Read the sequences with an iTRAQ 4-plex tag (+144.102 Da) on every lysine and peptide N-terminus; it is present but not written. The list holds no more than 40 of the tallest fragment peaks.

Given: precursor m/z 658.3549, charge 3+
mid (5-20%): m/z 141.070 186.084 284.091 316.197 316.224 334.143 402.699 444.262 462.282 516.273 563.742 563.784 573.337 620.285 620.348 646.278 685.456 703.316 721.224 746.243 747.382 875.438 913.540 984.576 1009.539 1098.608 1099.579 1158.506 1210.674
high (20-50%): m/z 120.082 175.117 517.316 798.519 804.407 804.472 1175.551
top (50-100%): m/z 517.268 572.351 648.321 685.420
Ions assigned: 175.117 y1 +R; 572.351 y5; 685.420 y6 +L; 798.519 y7 +I; 913.540 y8 +D; 984.576 y9 +A; 1098.608 y10 +N; 517.268 b4; 648.321 b5 +M; 747.382 b6 +V; 804.407 b7 +G; 875.438 b8 +A; 1175.551 b11 +NAD; 1158.506 b11-NH3; 186.084 int(AN)
Possible identities: {"GSIDMVGANADILGQIVR": "firm"}
PTMs: only the fixed ones; Formula: C81[13C]3H145N24[15N]O27S; Monoisotopic mass: 1972.0533 Da; Error: -5.3 ppm; Intensity explained: 58%; Bond coverage: 11 of 17; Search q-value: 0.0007; Organism: Corchorus olitorius; Neutral mass: 1972.043 Da

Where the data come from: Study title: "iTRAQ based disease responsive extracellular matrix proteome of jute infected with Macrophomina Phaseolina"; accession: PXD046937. The analysed material came from Corchorus olitorius. Sample conditions: run type: fraction series; material: seedling extracellular matrix; extract: CaCl2-extracted cell wall proteins; itraq mix: uninfected control (114), Macrophomina phaseolina infected 24 h (115), 48 h (116), 96 h (117); fraction: SCX fraction 7. Cleavage enzyme: trypsin. The data come from TripleTOF 6600.